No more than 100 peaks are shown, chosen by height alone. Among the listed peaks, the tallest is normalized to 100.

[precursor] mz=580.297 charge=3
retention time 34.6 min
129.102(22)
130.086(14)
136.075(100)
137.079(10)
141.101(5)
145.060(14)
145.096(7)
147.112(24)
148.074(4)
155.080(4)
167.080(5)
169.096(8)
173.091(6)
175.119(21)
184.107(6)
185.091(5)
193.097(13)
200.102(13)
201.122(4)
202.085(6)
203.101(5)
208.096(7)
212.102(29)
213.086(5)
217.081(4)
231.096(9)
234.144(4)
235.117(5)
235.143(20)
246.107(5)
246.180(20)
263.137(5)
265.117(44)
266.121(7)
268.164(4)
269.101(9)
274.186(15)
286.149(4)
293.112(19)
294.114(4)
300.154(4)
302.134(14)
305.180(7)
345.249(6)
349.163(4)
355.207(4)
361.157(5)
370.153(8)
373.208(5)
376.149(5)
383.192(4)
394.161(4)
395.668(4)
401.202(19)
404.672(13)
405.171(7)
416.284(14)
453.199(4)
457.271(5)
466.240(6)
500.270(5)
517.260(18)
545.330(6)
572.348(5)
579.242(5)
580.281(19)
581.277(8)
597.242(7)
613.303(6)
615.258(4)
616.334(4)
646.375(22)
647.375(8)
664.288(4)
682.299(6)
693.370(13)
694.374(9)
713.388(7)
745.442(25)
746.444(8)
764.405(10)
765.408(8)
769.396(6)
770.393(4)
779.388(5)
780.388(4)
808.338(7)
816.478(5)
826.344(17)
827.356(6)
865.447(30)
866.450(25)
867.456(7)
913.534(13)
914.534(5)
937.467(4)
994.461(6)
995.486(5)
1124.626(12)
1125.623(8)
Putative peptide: SGTTMHPNPAVTEAVVK (confidence 0.99)
Modifications: none; Chemical formula: C74H123N21O25S; Calculated monoisotopic mass: 1737.8720 Da; Share of listed intensity explained: 34%; Bonds covered: 12 of 16; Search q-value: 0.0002; Species: Nitrospira moscoviensis
Peak assignments: 129.102 = y1-18 | 130.086 = y1-17 | 145.060 = b2 | 147.112 = y1 | 246.107 = b3 | 246.180 = y2 | 268.164 = int PAV | 300.154 = int EAV | 302.134 = int TEA | 345.249 = y3 | 349.163 = int HPN | 370.153 = int TMH | 401.202 = int AVTE | 404.672 = b8-18^2+ | 405.171 = b8-18^2+ isotope | 416.284 = y4 | 453.199 = b9-18^2+ | 457.271 = y9^2+ | 545.330 = y5 | 597.242 = b6-18 | 615.258 = b6 | 646.375 = y6 | 647.375 = y6 isotope | 745.442 = y7 | 746.444 = y7 isotope | 808.338 = b8-18 | 816.478 = y8 | 826.344 = b8 | 913.534 = y9 | 914.534 = y9 isotope | 1124.626 = y11 | 1125.623 = y11 isotope

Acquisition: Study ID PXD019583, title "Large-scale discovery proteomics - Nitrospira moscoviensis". Sampled organism(s): Nitrospira moscoviensis. Sample conditions: run type: fraction series; strain: M-1; genome: NZ_CP011801.1; material: cells; medium: NOB mineral salts medium with nitrite; setting: membrane bioreactor, steady state; extract: soluble protein fraction, high pH reversed-phase fractionated; fraction: high pH fraction 3. Digestion of the proteins employed trypsin. Data acquired on Q Exactive.